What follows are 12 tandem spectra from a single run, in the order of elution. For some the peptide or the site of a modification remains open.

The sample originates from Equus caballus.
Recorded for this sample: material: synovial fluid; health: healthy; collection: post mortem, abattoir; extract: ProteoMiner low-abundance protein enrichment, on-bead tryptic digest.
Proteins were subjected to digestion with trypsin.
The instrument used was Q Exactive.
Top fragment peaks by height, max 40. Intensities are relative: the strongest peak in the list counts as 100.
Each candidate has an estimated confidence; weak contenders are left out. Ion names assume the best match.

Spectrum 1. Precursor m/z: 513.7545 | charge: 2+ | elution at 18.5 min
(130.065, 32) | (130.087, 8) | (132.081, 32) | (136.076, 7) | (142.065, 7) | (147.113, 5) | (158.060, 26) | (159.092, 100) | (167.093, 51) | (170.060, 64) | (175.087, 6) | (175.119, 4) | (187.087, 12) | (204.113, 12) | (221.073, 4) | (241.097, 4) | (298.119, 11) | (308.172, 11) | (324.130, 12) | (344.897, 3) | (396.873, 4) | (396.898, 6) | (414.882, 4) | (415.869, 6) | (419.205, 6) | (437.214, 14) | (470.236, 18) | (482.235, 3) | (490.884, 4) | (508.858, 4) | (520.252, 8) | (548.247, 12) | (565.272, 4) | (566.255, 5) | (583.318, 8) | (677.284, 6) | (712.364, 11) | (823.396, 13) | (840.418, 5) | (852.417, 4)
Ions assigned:
130.087 y(1)-NH3
147.113 y(1)
159.092 immonium W
298.119 b(2)-NH3
419.205 int. ELH[+57.0215]-H2O
437.214 int. ELH[+57.0215]
470.236 y(3)
565.272 int. QELH[+57.0215]
566.255 int. ELH[+57.0215]E
583.318 y(4)
712.364 y(5)
823.396 y(6)-NH3
840.418 y(6)
Best candidate: WQELH[+57.0215]EK (prob. 0.60); alternatively WQELHE[+57.0215]K (prob. 0.15)
The peaks do not settle the modification site.

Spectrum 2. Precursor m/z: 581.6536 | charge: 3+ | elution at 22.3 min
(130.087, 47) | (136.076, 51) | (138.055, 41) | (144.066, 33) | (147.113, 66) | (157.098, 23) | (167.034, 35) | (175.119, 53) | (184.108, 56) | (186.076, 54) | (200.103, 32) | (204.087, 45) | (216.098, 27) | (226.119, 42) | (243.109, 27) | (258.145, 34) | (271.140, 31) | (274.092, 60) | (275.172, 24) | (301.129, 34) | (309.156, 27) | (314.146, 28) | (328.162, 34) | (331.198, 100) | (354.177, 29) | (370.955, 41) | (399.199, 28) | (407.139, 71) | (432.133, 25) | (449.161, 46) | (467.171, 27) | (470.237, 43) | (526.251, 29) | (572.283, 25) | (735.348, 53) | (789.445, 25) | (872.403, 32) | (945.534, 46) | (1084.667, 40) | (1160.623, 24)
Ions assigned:
130.087 y(1)-NH3
147.113 y(1)
157.098 b(1)
200.103 int. GAA
243.109 int. NGA
271.140 b(2)
314.146 int. NGAA
328.162 b(3)
331.198 y(3)
399.199 b(4)
470.237 b(5)
789.445 y(7)
945.534 y(9)
1160.623 y(11)
Best candidate: [+57.0215]-VNGAAISQGVQTTKPSK (prob. 0.75)

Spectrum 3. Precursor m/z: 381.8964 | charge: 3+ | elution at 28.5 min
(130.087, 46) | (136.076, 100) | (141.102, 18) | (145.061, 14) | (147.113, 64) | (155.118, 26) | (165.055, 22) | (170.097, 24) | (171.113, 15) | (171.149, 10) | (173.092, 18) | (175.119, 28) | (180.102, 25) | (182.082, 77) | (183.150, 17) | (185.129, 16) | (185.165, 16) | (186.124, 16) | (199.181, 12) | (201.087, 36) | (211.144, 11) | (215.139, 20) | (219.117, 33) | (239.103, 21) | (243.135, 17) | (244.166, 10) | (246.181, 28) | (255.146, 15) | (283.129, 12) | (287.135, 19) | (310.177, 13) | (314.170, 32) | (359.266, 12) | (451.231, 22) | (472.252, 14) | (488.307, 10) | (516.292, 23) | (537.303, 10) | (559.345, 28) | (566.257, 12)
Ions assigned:
130.087 y(1)-NH3
147.113 y(1)
186.124 b(1)
246.181 y(2)
287.135 int. QSA
314.170 int. LAE
359.266 y(3)
472.252 b(4)
488.307 y(4)
559.345 y(5)
Best candidate: [+57.0215]-KQSALAELVK (prob. 0.75); alternatively K[+57.0215]QSALAELVK (prob. 0.15)
The peaks do not settle the modification site.

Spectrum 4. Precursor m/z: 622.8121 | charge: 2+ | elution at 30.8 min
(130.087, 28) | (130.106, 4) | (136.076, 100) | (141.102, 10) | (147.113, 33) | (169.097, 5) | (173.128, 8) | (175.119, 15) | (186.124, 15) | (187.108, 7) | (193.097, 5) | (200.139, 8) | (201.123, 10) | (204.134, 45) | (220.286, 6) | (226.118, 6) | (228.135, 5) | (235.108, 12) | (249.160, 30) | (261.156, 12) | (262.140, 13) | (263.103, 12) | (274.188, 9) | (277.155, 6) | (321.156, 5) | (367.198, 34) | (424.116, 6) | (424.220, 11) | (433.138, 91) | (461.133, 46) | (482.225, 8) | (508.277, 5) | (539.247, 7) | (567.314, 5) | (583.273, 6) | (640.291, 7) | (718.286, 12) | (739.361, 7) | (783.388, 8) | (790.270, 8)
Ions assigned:
130.087 y(1)-NH3
136.076 immonium Y
147.113 y(1)
173.128 int. TV-CO
186.124 y(2)-H2O
187.108 y(2)-NH3
193.097 a(1)
201.123 int. TV
204.134 y(2)
367.198 y(3)
482.225 y(4)
583.273 y(5)
783.388 y(7)
Best candidate: [+57.0215]-YLQTVTDYGK (prob. 0.70)

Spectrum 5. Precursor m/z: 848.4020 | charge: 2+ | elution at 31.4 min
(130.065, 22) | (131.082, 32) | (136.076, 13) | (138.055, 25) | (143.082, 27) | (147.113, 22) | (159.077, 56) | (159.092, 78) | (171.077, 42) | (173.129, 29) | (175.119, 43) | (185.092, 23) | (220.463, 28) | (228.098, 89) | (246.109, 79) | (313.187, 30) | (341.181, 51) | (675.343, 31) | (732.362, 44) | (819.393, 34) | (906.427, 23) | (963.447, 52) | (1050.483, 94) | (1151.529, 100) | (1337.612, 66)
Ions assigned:
131.082 a(2)
159.077 b(2)
159.092 immonium W
175.119 y(1)
228.098 b(3)-H2O
246.109 b(3)
341.181 b(4)-H2O
675.343 y(7)
732.362 y(8)
819.393 y(9)
906.427 y(10)
963.447 y(11)
1050.483 y(12)
1151.529 y(13)
1337.612 y(14)
Best candidate: SASIWTSGSSGPGSASTR (prob. 0.99)
Mods: none
Monoisotopic mass: 1694.7860 Da
Termini: one end was not made by the enzyme

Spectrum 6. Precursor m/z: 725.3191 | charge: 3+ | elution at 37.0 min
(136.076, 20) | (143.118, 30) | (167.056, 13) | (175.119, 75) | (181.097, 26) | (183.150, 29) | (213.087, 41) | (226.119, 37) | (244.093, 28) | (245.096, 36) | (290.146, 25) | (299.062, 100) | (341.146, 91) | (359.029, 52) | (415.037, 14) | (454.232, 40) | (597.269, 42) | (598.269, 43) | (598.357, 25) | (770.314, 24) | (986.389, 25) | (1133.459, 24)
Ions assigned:
175.119 y(1)
183.150 a(2)
290.146 y(2)
341.146 int. PDQ
454.232 b(4)
598.269 y(4)
770.314 y(6)
986.389 y(8)
1133.459 y(9)
Best candidate: LPDQLPM[+15.9949]TEFSEGDNH[+57.0215]DR (prob. 0.30); alternatively LPDQLP[+15.9949]MTEFSEGDNH[+57.0215]DR (prob. 0.05)
The peaks do not settle the modification site.

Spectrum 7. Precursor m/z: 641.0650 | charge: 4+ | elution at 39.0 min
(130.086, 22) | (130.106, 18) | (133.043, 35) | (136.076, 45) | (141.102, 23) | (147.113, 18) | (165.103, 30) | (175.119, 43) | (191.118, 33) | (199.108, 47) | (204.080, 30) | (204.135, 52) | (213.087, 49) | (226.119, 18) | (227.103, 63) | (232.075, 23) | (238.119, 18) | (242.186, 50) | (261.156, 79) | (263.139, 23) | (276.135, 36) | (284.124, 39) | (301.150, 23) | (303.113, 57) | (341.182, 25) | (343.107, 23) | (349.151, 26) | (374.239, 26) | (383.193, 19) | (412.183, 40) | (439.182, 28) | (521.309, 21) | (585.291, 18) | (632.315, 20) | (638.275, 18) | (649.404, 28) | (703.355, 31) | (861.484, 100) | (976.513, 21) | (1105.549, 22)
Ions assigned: nothing assigned
Best candidate: unknown

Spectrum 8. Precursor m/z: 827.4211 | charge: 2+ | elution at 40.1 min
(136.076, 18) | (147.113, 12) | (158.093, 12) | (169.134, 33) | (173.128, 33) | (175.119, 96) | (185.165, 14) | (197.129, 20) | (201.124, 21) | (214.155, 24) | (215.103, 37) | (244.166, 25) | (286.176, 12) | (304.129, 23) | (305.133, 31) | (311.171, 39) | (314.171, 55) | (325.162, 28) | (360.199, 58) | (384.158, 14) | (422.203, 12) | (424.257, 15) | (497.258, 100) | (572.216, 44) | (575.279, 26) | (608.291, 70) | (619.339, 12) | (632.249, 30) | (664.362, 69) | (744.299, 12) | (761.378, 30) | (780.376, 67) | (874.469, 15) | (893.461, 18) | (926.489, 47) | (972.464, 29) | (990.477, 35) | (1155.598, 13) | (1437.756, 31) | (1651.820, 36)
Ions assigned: nothing assigned
Best candidate: not identified

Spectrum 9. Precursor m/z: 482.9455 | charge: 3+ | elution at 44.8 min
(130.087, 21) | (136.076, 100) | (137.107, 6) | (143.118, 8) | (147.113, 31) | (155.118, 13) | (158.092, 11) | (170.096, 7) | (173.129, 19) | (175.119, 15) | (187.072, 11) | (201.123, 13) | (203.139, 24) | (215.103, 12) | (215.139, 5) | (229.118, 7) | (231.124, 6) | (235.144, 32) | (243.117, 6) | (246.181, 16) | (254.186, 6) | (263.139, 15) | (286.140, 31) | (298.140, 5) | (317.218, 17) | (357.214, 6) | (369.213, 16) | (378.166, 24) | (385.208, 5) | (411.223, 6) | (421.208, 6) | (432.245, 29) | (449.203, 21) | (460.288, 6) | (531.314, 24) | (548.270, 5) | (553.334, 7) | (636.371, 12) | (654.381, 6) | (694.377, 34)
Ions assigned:
130.087 y(1)-NH3
136.076 immonium Y
147.113 y(1)
173.129 int. TV-CO
187.072 int. DA
201.123 int. TV
215.103 int. VD
229.118 int. DL
235.144 int. VY-CO
246.181 y(2)
254.186 b(2)
263.139 int. VY
286.140 int. VDA
317.218 y(3)
357.214 int. KDL
369.213 b(3)
378.166 int. YVD
385.208 int. VDAV
432.245 y(4)
449.203 int. YVDA
531.314 y(5)
553.334 b(5)
636.371 b(6)-H2O
654.381 b(6)
694.377 y(6)
Best candidate: [+26.0157]-VKDLATVYVDAVK (prob. 0.85)
Mods: an acetaldehyde adduct on the N-terminus
Monoisotopic mass: 1445.8130 Da

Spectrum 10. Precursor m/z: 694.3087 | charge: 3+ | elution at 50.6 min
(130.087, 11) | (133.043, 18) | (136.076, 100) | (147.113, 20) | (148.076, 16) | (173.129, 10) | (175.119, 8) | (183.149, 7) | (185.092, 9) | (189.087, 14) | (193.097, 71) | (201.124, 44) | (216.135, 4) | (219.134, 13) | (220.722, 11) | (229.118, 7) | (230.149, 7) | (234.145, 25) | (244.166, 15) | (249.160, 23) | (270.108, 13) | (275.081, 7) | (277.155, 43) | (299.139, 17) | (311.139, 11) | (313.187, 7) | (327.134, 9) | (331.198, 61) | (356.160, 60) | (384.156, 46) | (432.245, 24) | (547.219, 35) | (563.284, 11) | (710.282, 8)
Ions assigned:
130.087 y(1)-NH3
133.043 immonium C(cam)
136.076 immonium Y
147.113 y(1)
185.092 int. PS
193.097 a(1)
216.135 y(2)-H2O
234.145 y(2)
275.081 int. C[+57.0215]N
299.139 int. YY-CO
313.187 y(3)-H2O
327.134 int. YY
331.198 y(3)
356.160 a(2)
384.156 b(2)
432.245 y(4)
547.219 b(3)
710.282 b(4)
Best candidate: [+57.0215]-YYYYYC[+57.0215]NQNFLTPSK (prob. 0.70)

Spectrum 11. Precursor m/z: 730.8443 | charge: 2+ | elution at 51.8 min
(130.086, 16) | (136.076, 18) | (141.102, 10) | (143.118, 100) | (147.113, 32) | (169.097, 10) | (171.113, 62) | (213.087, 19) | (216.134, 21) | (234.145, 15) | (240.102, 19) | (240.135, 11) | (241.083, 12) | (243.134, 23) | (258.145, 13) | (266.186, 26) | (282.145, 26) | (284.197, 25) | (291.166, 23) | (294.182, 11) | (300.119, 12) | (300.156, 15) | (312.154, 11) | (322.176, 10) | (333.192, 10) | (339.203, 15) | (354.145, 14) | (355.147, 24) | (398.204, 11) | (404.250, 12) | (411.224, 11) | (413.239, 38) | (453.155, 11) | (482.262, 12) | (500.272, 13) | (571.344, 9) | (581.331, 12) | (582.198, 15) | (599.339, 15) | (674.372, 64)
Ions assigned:
130.086 y(1)-NH3
143.118 a(2)
147.113 y(1)
171.113 b(2)
216.134 y(2)-H2O
234.145 y(2)
240.135 int. SLG-H2O
243.134 int. IE
258.145 int. SLG
282.145 b(3)-H2O
291.166 y(3)
300.156 b(3)
404.250 y(4)
453.155 b(4)
582.198 b(5)
Best candidate: GIEEELQFSLGSK with an aluminium ion in place of three protons (+23.958 Da) (unlocalised) (prob. 0.90)

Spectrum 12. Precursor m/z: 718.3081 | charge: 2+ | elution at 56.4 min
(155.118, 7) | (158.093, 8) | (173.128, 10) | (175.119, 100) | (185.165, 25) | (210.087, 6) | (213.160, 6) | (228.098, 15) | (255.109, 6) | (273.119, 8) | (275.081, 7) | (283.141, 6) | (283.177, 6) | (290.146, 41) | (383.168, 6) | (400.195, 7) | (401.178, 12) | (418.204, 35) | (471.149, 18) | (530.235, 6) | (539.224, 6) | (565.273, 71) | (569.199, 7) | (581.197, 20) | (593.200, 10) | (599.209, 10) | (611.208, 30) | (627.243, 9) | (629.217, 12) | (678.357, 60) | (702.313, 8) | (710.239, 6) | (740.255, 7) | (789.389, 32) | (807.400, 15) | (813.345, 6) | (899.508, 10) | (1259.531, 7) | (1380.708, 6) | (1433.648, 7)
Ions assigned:
158.093 y(1)-NH3
175.119 y(1)
228.098 b(3)-H2O
273.119 y(2)-NH3
290.146 y(2)
400.195 y(3)-H2O
401.178 y(3)-NH3
418.204 y(3)
471.149 int. SIMD[+23.9581]
565.273 y(4)
611.208 b(6)-H2O
629.217 b(6)
678.357 y(5)
740.255 b(7)-H2O
789.389 y(6)-H2O
807.400 y(6)
1259.531 y(10)-H2O
Best candidate: ASSIMDELFQDR with an aluminium ion in place of three protons (+23.958 Da) (unlocalised) (prob. 0.90)